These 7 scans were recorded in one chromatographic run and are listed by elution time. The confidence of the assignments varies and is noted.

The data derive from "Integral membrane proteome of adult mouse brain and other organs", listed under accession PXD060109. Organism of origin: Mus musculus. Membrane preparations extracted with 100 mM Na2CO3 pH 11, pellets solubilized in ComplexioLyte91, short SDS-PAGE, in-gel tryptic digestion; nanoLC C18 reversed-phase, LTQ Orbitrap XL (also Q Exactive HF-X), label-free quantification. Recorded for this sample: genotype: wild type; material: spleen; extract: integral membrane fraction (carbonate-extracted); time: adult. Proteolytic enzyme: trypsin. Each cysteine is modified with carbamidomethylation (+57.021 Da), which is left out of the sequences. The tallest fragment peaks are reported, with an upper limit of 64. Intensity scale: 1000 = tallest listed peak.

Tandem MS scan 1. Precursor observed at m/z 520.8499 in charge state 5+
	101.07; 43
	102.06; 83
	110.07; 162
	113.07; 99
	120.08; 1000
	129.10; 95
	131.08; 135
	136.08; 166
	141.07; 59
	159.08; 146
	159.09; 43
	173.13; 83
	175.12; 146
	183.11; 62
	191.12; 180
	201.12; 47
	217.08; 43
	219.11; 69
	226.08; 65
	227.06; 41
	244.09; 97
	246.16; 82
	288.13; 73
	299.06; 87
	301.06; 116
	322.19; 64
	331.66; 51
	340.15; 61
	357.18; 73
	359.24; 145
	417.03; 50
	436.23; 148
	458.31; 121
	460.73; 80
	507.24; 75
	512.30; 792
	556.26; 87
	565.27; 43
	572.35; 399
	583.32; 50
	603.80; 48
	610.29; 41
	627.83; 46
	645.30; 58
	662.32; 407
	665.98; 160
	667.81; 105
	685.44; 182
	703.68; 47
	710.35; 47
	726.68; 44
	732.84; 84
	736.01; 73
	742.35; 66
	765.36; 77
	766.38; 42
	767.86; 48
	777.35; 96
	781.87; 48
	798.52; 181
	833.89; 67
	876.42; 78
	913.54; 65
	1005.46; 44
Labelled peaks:
- 120.08: immonium F
- 662.32: y(5)
- 191.12: internal-FA-CO
- 110.07: immonium H
- 665.98: y(16)+++
- 436.23: y(3)
- 159.08: b(2)
- 175.12: y(1)
- 131.08: a(2)
- 777.35: y(6)
- 556.26: y(13)+++
- 102.06: immonium E
- 173.13: internal-LS-CO
- 876.42: y(7)
- 765.36: y(12)++
- 507.24: y(8)++
- 288.13: b(3)-H2O
- 219.11: internal-FA
- 833.89: y(13)++
- 322.19: y(2)
- 183.11: internal-LS-H2O
- 141.07: b(2)-H2O
- 645.30: y(5)-NH3
- 331.66: y(5)++
- 201.12: internal-LS
- 703.68: y(17)+++
- 627.83: y(10)++
- 565.27: y(4)
- 217.08: internal-SE
Sequence: GTFANLSELHCDKLHVDPENFR at M+1
Reliability: leaning, 65%
Alternatives: GTFASLSELHCDRLHVDPENFR (doubtful, 25%)
Probable co-eluting peptide: QDLLNVLAR [z=2] - b(2) 244.09, y(2) 246.16, b(3) 357.18, y(3) 359.24, y(4) 458.31, y(5) 572.35, y(7) 798.52, y(8) 913.54

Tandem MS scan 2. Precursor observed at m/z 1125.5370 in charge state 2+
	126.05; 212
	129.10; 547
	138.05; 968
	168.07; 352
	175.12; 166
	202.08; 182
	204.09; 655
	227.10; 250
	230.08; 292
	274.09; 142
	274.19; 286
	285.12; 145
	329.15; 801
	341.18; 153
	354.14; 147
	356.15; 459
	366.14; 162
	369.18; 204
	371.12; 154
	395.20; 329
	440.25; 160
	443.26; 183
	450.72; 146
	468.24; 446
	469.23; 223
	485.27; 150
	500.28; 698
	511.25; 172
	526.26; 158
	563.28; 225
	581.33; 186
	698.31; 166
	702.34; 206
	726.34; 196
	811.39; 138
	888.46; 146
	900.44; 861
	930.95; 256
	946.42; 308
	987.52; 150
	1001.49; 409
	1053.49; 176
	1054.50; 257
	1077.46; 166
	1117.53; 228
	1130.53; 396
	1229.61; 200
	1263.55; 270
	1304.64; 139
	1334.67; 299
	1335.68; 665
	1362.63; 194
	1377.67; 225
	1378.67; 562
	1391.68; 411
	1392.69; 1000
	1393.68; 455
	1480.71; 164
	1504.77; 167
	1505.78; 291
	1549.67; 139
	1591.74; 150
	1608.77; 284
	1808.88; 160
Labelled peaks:
- 129.10: y(1)-H2O
- 946.42: y(8)
- 1263.55: y(10)
- 563.28: y(5)
- 726.34: y(6)
- 1362.63: y(11)
- 1077.46: y(9)
- 987.52: b(10)
- 485.27: b(10)-H2O++
- 888.46: b(9)
- 1304.64: b(12)
Sequence: KLGAGQFGEVWMGYYNNSTK
Reliability: fairly confident, 90%
Alternatives: -
Formula: C102H148N26O30S; Share of listed intensity explained: 13%; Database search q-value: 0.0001

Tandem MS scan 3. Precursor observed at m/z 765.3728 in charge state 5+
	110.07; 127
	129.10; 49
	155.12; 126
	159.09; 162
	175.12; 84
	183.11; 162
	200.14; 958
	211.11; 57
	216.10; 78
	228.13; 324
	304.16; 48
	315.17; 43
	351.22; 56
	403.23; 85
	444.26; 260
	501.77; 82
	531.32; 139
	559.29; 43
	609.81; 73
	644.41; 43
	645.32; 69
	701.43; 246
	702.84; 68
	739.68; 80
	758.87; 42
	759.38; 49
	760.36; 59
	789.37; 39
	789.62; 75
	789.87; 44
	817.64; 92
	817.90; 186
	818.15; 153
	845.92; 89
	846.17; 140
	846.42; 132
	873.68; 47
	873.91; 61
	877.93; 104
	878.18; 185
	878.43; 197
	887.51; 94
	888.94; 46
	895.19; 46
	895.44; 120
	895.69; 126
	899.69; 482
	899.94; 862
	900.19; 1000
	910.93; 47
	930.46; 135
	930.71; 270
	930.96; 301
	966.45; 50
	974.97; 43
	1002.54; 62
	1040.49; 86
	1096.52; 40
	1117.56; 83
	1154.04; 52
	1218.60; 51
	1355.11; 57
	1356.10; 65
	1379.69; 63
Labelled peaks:
- 200.14: a(2)
- 228.13: b(2)
- 444.26: y(7)++
- 701.43: y(6)
- 159.09: immonium W
- 531.32: y(4)
- 110.07: immonium H
- 887.51: y(7)
- 1040.49: y(18)++
- 403.23: y(3)
- 175.12: y(1)
- 1117.56: y(9)
- 501.77: y(8)++
- 739.68: y(19)+++
- 609.81: y(10)++
- 645.32: y(11)++
- 702.84: y(12)++
- 1002.54: y(8)
- 760.36: y(13)++
- 211.11: b(2)-NH3
- 351.22: y(6)++
- 966.45: y(17)-NH3++
- 304.16: y(2)
- 910.93: y(16)++
- 559.29: y(9)++
- 644.41: y(5)
- 315.17: b(3)
- 974.97: y(17)++
Sequence: NLSQILSDREEIAHHMQSTLDDATDDWGIKVER
Reliability: confident, 99%
Alternatives: -
Formula: C161H256N48O58S; Share of listed intensity explained: 38%; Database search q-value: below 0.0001

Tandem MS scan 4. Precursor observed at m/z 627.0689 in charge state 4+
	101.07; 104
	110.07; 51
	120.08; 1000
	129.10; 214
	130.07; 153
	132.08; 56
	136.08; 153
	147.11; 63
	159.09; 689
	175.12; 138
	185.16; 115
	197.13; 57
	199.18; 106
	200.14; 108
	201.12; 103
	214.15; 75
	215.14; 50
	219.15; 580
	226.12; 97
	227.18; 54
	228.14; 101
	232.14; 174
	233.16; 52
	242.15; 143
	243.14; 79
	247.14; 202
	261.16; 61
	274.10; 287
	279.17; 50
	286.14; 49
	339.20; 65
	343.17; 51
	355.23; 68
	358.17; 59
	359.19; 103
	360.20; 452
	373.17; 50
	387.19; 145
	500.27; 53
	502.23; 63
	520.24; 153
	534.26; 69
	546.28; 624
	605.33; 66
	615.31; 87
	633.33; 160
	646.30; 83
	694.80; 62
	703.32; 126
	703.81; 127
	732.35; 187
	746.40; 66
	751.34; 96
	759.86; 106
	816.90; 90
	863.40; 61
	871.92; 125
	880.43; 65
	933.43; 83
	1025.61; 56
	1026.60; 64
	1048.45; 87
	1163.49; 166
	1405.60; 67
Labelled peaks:
- 120.08: immonium F
- 159.09: immonium W
- 546.28: y(4)
- 219.15: a(2)
- 360.20: y(3)
- 274.10: internal-TGD
- 247.14: b(2)
- 732.35: y(5)
- 232.14: y(2)
- 1163.49: y(9)
- 633.33: b(6)
- 520.24: b(5)
- 387.19: internal-TGDI
- 242.15: internal-IQ
- 175.12: y(1)
- 703.81: y(11)++ 13C
- 703.32: y(11)++
- 871.92: y(14)-NH3++
- 200.14: internal-IN-CO
- 199.18: internal-II-CO
- 759.86: y(12)++
- 101.07: immonium Q
- 201.12: internal-VT
- 228.14: internal-IN
- 751.34: y(12)-NH3++
- 615.31: b(6)-H2O
- 1048.45: y(8)
- 646.30: y(10)++
- 933.43: y(7)
- 243.14: internal-NK
- 214.15: internal-IQ-CO
- 355.23: internal-IIQ
- 1405.60: y(11)
- 605.33: a(6)
- 746.40: b(7)
- 880.43: y(14)++
- 502.23: b(5)-H2O
- 694.80: y(11)-NH3++
- 358.17: y(5)-NH3++
- 227.18: internal-II
- 343.17: y(3)-NH3
- 373.17: internal-VTGD
- 286.14: internal-GDI
Sequence: FVTGDIIQIINKDDSNWWQGR
Reliability: confident, 99%
Alternatives: -
Formula: C113H169N31O34; Share of listed intensity explained: 81%; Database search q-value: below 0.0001

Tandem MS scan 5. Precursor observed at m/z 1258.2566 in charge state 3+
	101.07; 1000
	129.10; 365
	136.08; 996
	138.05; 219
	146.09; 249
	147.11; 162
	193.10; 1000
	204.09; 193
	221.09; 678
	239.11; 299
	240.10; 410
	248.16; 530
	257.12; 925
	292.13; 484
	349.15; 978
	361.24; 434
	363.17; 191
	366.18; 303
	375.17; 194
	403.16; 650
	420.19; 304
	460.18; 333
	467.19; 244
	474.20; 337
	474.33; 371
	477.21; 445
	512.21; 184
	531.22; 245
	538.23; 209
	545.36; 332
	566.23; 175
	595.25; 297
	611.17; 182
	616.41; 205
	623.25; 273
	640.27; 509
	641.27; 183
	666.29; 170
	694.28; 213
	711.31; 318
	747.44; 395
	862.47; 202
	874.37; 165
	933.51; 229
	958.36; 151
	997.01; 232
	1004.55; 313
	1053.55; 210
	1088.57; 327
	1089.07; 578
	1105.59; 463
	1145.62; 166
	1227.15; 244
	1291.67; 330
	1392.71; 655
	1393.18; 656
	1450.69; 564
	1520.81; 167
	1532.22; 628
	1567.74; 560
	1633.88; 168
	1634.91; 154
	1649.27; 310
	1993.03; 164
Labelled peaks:
- 193.10: a(2)
- 101.07: immonium Q
- 136.08: immonium Y
- 349.15: b(3)
- 257.12: internal-QQ
- 221.09: b(2)
- 1392.71: y(13)
- 1089.07: y(20)++ 13C
- 248.16: y(2)
- 640.27: b(5)
- 292.13: internal-YQ
- 1105.59: y(11)
- 477.21: b(4)
- 361.24: y(3)
- 747.44: y(7)
- 474.33: y(4)
- 129.10: y(1)-H2O
- 460.18: b(4)-NH3
- 545.36: y(5)
- 1291.67: y(12)
- 1088.57: y(20)++
- 711.31: b(6)
- 1004.55: y(10)
- 420.19: internal-YQQ
- 623.25: b(5)-NH3
- 933.51: y(9)
- 694.28: b(6)-NH3
- 616.41: y(6)
- 862.47: y(8)
- 363.17: internal-QYA
- 1633.88: y(15)
- 1520.81: y(14)
- 874.37: b(7)
- 147.11: y(1)
Sequence: GYQQYAYDGCDYIALNEDLKTWTAADMAALITK
Reliability: confident, 99%
Alternatives: -
Formula: C168H250N40O55S2; Share of listed intensity explained: 63%; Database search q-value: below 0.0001

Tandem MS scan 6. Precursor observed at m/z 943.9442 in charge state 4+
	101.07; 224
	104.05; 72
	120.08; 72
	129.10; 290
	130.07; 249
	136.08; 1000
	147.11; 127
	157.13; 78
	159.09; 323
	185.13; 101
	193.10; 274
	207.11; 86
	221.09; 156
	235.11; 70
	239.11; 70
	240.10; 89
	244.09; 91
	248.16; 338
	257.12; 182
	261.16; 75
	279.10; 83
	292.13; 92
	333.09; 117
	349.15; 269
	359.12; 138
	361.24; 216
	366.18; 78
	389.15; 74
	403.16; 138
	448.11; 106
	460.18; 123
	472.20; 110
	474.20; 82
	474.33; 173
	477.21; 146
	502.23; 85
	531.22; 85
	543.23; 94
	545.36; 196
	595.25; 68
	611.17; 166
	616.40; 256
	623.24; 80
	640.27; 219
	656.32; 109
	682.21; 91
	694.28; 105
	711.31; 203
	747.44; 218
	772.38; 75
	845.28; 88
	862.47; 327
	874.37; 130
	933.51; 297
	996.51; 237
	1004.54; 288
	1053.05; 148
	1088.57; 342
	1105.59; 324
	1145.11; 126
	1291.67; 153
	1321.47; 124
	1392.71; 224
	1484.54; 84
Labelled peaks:
- 136.08: immonium Y
- 1088.57: y(20)++
- 248.16: y(2)
- 862.47: y(8)
- 1105.59: y(11)
- 159.09: immonium W
- 933.51: y(9)
- 129.10: y(1)-H2O
- 1004.54: y(10)
- 193.10: a(2)
- 349.15: b(3)
- 616.40: y(6)
- 996.51: y(18)++
- 1392.71: y(13)
- 101.07: immonium Q
- 640.27: b(5)
- 747.44: y(7)
- 361.24: y(3)
- 711.31: b(6)
- 545.36: y(5)
- 257.12: internal-QQ
- 474.33: y(4)
- 221.09: b(2)
- 1291.67: y(12)
- 1053.05: y(19)++
- 477.21: b(4)
- 874.37: b(7)
- 147.11: y(1)
- 1145.11: y(21)++
- 1321.47: b(11)
- 460.18: b(4)-NH3
- 333.09: internal-DGC
- 472.20: internal-LNED
- 448.11: internal-DGCD
- 694.28: b(6)-NH3
- 185.13: internal-IA
- 292.13: internal-YQ
- 244.09: internal-NE
- 207.11: internal-YA-CO
- 1484.54: b(12)
- 279.10: internal-YD
- 623.24: b(5)-NH3
- 157.13: internal-IA-CO
- 104.05: immonium M
- 235.11: internal-YA
Sequence: GYQQYAYDGCDYIALNEDLKTWTAADMAALITK
Reliability: confident, 99%
Alternatives: -
Formula: C168H250N40O55S2; Share of listed intensity explained: 82%; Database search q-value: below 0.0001

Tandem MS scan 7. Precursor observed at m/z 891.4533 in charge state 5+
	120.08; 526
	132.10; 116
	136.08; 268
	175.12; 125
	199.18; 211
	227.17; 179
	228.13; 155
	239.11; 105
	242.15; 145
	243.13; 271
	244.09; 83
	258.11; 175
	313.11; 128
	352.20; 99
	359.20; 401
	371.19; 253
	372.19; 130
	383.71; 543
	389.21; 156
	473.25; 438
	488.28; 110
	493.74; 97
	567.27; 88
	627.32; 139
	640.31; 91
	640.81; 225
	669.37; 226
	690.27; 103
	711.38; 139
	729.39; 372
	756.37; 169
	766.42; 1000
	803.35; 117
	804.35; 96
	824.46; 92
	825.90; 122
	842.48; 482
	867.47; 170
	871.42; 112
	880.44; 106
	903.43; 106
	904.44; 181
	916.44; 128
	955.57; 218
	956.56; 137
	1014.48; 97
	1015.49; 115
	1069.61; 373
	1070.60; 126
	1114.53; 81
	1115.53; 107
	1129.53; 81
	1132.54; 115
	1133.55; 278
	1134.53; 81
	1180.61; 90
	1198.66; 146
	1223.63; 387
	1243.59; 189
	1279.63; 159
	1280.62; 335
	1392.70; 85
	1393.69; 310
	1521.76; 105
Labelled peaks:
- 766.42: y(7)
- 383.71: y(7)++
- 120.08: immonium F
- 842.48: b(7)
- 473.25: y(4)
- 359.20: y(3)
- 1069.61: b(9)
- 729.39: b(6)
- 243.13: internal-EI
- 136.08: immonium Y
- 669.37: y(6)
- 955.57: b(8)
- 199.18: internal-LI-CO
- 1243.59: y(11)
- 227.17: internal-LI
- 867.47: y(8)
- 228.13: internal-LN
- 711.38: b(6)-H2O
- 372.19: internal-SGNL
- 175.12: y(1)
- 871.42: b(15)-NH3++
- 239.11: b(2)
- 690.27: internal-PDNSFE
- 352.20: b(3)
- 824.46: b(7)-H2O
- 244.09: internal-DQ
- 1129.53: y(10)
Sequence: THLYTLILNPDNSFEILVDQSVVNSGNLLNDM[Oxidation]TPPVNPSR
Reliability: fairly confident, 90%
Alternatives: -
Formula: C195H310N52O65S; Share of listed intensity explained: 56%; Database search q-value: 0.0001